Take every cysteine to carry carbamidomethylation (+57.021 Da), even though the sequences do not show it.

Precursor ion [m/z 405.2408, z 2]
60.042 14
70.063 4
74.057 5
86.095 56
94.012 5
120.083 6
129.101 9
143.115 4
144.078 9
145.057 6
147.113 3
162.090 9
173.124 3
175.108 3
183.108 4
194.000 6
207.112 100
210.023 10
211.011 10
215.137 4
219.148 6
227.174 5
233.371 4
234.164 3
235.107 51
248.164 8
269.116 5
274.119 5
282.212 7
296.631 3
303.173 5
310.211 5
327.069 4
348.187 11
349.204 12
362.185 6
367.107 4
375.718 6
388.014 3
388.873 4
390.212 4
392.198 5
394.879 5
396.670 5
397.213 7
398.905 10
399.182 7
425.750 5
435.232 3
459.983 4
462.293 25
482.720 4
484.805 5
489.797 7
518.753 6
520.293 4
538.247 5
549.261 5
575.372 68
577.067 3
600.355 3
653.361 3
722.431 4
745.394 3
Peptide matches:
* SFILTTK, 0.99
PTMs: none | Monoisotopic mass: 808.4695 Da | Mass error: -3.0 ppm | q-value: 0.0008 | Neutral mass: 808.467 Da
Marked peaks: a2 = 207.112; y5 = 575.372; imm. L/I = 86.095; b2 = 235.107; y4 = 462.293; y3 = 349.204; b3 = 348.187; y1-H2O = 129.101; y2 = 248.164; imm. F = 120.083; IL internal = 227.174; LT internal = 215.137; y6 = 722.431; y1 = 147.113

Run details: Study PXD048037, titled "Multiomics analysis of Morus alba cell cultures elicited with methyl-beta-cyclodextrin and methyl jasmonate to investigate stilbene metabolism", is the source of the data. Sample source (organism): Morus alba. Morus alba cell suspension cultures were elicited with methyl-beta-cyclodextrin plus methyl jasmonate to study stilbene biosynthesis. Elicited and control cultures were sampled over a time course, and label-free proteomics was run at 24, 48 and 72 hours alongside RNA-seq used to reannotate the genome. Sample conditions: material: suspension culture cells; extract: total protein, phenol extraction, tryptic digest. Protease for the digest: trypsin. Spectra were recorded on 6550 iFunnel Q-TOF LC/MS using CID fragmentation.